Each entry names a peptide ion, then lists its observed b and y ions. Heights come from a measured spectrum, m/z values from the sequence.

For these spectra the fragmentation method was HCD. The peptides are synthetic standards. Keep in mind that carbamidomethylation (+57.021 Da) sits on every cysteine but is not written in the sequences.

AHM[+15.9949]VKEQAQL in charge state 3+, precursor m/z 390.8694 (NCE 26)
<132.102, 98> "y1",<209.103, 100> "b2",<356.139, 42> "b3",<356.676, 7> "b6++",<420.705, 47> "b7++",<455.207, 55> "b4",<456.224, 77> "b8++",<520.253, 10> "b9++",<583.302, 7> "b5",<712.345, 8> "b6"

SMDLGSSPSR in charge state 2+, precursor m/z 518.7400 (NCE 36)
<175.119, 10> "y1",<219.080, 27> "b2",<334.107, 52> "b3",<359.204, 10> "y3",<446.236, 10> "y4",<533.268, 22> "y5",<590.289, 100> "y6",<703.373, 42> "y7",<818.400, 77> "y8"

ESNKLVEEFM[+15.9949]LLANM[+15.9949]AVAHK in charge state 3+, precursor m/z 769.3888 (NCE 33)
<147.113, 28> "y1",<217.082, 5> "b2",<284.172, 29> "y2",<355.209, 38> "y3",<393.700, 5> "y7++",<429.219, 5> "y8++",<454.277, 18> "y4",<459.220, 6> "b4",<465.232, 7> "b8++",<485.761, 6> "y9++"
<525.314, 7> "y5",<538.767, 12> "b9++",<542.303, 5> "y10++",<572.304, 18> "b5",<612.284, 29> "b10++",<668.826, 10> "b11++",<671.372, 22> "b6",<672.350, 18> "y6",<689.354, 4> "y12++",<786.393, 40> "y7"
<800.415, 16> "b7",<857.430, 100> "y8",<929.457, 35> "b8",<970.514, 52> "y9",<1076.526, 21> "b9",<1083.598, 22> "y10",<1223.561, 17> "b10",<1230.633, 7> "y11"

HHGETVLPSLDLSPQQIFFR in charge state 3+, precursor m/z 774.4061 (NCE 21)
<175.119, 2> "y1",<275.125, 1> "b2",<322.187, 2> "y2",<387.698, 1> "b7++",<436.225, 2> "b8++",<468.259, 19> "y7++",<469.256, 5> "y3",<479.741, 1> "b9++",<511.775, 9> "y8++",<536.283, 1> "b10++"
<568.317, 1> "y9++",<582.340, 2> "y4",<593.796, 20> "b11++",<650.338, 14> "b12++",<661.305, 3> "b6",<682.372, 1> "y11++",<693.854, 22> "b13++",<710.398, 2> "y5",<774.414, 100> "y13++",<806.410, 1> "b15++"
<830.956, 1> "y14++",<870.439, 2> "b16++",<926.981, 4> "b17++",<935.510, 27> "y7",<958.474, 1> "b9",<1000.515, 2> "b18++",<1022.542, 14> "y8",<1071.558, 1> "b10",<1135.626, 2> "y9",<1186.585, 3> "b11"
<1250.653, 4> "y10",<1299.669, 2> "b12",<1386.701, 4> "b13"

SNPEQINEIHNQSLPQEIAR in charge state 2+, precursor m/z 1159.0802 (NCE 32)
<175.119, 13> "y1",<202.082, 11> "b2",<246.156, 11> "y2",<299.135, 3> "b3",<359.240, 13> "y3",<428.178, 8> "b4",<488.283, 5> "y4",<556.236, 13> "b5",<616.341, 3> "y5",<646.839, 4> "y11++"
<669.320, 14> "b6",<703.381, 1> "y12++",<713.394, 100> "y6",<783.363, 3> "b7",<824.924, 6> "y14++",<826.478, 15> "y7",<881.466, 7> "y15++",<912.406, 14> "b8",<913.510, 20> "y8",<945.495, 7> "y16++"
<1025.490, 8> "b9",<1041.569, 20> "y9",<1058.543, 45> "y18++",<1115.564, 1> "y19++",<1155.612, 35> "y10",<1162.549, 12> "b10",<1276.592, 6> "b11",<1292.671, 49> "y11",<1404.650, 6> "b12",<1405.755, 16> "y12"
<1491.682, 3> "b13",<1534.797, 3> "y13",<1604.766, 5> "b14",<1648.840, 9> "y14",<1761.924, 3> "y15"

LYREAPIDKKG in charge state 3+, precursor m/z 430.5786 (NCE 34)
<204.134, 72> "y2",<281.653, 7> "b4++",<317.171, 11> "b5++",<329.200, 22> "y6++",<332.229, 33> "y3",<365.698, 20> "b6++",<429.240, 6> "y8++",<433.256, 6> "b3",<447.256, 60> "y4",<560.340, 25> "y5"
<562.298, 19> "b4",<588.822, 9> "y10++",<633.336, 100> "b5",<657.393, 14> "y6",<730.388, 10> "b6"